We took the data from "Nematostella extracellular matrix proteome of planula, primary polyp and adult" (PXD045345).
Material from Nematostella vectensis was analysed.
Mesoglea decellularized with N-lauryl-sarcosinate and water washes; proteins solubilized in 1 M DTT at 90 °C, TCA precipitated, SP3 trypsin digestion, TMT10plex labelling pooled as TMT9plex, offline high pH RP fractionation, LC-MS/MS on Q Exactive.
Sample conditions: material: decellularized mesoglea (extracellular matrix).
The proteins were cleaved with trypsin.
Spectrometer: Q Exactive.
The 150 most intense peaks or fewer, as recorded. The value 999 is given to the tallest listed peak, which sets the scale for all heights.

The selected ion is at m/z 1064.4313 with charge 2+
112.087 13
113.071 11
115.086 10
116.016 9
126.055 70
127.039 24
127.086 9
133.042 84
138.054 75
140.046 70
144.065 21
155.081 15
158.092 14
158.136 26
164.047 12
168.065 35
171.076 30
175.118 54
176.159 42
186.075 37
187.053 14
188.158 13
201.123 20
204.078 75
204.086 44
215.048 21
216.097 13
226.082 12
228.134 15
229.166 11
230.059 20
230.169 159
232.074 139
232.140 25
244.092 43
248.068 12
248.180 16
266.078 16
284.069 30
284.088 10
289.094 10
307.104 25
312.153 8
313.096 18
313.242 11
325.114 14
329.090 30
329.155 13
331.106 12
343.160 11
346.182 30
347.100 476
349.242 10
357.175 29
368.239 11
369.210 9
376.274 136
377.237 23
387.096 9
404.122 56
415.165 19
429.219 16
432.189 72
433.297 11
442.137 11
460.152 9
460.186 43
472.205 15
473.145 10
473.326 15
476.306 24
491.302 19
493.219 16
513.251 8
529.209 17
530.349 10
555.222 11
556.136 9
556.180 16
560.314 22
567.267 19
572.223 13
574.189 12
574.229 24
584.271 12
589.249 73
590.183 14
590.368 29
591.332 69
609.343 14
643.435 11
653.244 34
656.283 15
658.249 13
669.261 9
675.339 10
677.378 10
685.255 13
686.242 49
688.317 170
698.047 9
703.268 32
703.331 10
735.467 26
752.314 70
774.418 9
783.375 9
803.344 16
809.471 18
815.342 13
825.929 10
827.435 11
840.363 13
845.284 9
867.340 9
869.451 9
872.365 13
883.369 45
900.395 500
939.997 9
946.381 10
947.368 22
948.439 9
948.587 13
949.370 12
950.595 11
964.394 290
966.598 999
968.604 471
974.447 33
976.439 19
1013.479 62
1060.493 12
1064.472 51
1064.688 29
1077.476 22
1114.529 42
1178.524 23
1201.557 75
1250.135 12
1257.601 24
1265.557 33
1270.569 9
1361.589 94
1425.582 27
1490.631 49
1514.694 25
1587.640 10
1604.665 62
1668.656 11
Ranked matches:
* C[+57.0215]ADINEC[+57.0215]STIPDVC[+57.0215]M[+15.9949]NGR 99%
Modified residues: carbamidomethylation on C1, carbamidomethylation on C7, carbamidomethylation on C14 and oxidation on M15 | Calculated monoisotopic mass: 2126.8489 Da | Mass error: -0.4 ppm | Explained intensity: 45% | Bond coverage: 16 of 17 | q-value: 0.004 | Neutral mass: 2126.848 Da
Peak assignments: 112.09: immonium R-NH3 | 133.04: a1 | 158.09: y1-NH3 | 175.12: y1 | 204.08: a2 | 232.07: b2 | 232.14: y2 | 312.15: internal-PDV | 329.09: b3-H2O | 329.16: y3-NH3 | 343.16: internal-DIN | 346.18: y3 | 347.10: b3 | 357.18: internal-INE | 404.12: internal-NEC[+57.0215] | 429.22: y4-CH4SO | 432.19: a4 | 460.19: b4 | 472.21: internal-DINE | 493.22: y4 | 574.23: b5 | 589.25: y5-CH4SO | 653.24: y5 | 685.26: b6-H2O | 686.24: b6-NH3 | 688.32: y6-CH4SO | 703.27: b6 | 752.31: y6 | 803.34: y7-CH4SO | 845.28: b7-H2O | 867.34: y7 | 900.40: y8-CH4SO | 946.38: y8-H2O | 947.37: y8-NH3 | 964.39: y8 | 1013.48: y9-CH4SO | 1077.48: y9 | 1114.53: y10-CH4SO | 1178.52: y10 | 1201.56: y11-CH4SO | 1265.56: y11 | 1361.59: y12-CH4SO | 1425.58: y12 | 1490.63: y13-CH4SO | 1604.67: y14-CH4SO | 1668.66: y14